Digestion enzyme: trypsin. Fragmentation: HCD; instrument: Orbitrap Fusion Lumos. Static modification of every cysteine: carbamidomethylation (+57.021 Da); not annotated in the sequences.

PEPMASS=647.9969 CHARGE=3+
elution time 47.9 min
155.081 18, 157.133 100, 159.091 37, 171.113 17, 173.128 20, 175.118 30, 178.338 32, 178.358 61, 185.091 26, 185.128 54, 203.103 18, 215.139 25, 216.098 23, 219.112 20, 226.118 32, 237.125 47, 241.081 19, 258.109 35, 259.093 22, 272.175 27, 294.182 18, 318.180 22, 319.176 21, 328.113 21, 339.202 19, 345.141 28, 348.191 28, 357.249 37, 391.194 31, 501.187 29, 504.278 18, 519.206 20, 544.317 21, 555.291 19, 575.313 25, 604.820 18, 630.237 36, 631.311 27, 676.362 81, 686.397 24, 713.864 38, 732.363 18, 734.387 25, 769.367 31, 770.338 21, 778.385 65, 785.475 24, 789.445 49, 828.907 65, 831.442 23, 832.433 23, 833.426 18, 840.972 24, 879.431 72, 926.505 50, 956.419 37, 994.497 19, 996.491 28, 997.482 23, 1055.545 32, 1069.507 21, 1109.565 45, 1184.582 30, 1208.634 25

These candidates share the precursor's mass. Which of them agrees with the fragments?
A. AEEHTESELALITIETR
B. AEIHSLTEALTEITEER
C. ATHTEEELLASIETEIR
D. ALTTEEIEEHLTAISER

Option D. Totals of matched b and y ions: 1 for A, 2 for B, 1 for C and 14 for D.

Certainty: almost certain
Annotation: 157.133 = a(2), 175.118 = y(1), 185.128 = b(2), 391.194 = y(3), 504.278 = y(4), 575.313 = y(5), 676.362 = y(6), 713.864 = y(12)++, 778.385 = y(13)++, 789.445 = y(7), 828.907 = y(14)++, 879.431 = y(15)++, 926.505 = y(8), 1055.545 = y(9), 1184.582 = y(10)